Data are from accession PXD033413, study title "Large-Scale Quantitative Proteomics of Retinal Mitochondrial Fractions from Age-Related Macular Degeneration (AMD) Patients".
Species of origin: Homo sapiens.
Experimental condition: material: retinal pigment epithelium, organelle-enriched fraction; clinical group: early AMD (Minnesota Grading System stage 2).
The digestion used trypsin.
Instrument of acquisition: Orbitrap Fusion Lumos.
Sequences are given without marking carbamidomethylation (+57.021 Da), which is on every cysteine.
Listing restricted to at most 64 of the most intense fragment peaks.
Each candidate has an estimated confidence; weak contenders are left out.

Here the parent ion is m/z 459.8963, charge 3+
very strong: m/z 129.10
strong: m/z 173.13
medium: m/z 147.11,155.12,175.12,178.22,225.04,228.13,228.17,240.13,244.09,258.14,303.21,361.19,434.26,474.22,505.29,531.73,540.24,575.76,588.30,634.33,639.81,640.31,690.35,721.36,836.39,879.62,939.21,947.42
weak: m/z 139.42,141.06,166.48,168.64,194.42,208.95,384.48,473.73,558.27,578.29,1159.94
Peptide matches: {"VKADQDSEAMKR": 0.99}
Calculated mass: 1376.6718 Da
Explained intensity: 46%
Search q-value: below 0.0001
Source protein: Talin-1 (TLN1, Q9Y490)
Location: 2444-2455
Taxon: Homo sapiens
Order taken from the database: D4-Q5
Fragment annotation: 175.12 is y1 | 228.17 is b2 | 244.09 is int. DQ | 303.21 is y2 | 361.19 is y6 2+ | 434.26 is y3 | 473.73 is y8-H2O 2+ | 474.22 is y8-NH3 2+ | 505.29 is y4 | 531.73 is y9-NH3 2+ | 540.24 is y9 2+ | 575.76 is y10 2+ | 634.33 is y5 | 639.81 is y11 2+ | 640.31 is y11 2+ iso1 | 721.36 is y6 | 836.39 is y7 | 947.42 is y8-NH3